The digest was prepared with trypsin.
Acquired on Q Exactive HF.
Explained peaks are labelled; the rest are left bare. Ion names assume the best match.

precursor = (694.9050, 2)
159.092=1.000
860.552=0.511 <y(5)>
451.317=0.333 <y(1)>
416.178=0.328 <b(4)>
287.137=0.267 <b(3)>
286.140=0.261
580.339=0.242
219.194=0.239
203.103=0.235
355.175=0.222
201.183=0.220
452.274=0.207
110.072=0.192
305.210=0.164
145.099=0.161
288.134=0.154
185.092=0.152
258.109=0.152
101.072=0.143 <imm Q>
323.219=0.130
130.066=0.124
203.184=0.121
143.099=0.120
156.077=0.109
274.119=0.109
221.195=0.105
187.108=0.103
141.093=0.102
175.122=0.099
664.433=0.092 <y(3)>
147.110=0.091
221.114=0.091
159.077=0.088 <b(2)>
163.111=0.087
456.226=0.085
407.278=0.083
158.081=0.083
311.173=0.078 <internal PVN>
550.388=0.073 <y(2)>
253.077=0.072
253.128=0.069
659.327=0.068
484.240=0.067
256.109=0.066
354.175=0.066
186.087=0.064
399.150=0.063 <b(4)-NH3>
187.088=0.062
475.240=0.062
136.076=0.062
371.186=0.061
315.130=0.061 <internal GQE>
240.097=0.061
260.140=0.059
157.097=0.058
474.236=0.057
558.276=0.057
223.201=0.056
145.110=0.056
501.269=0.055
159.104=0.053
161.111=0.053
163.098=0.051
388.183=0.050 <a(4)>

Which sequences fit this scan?
TGQEIPVNVK[iTRAQ8plex]
Confidence: 99%

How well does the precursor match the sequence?
The expected m/z is 694.9062, making the error -1.7 ppm.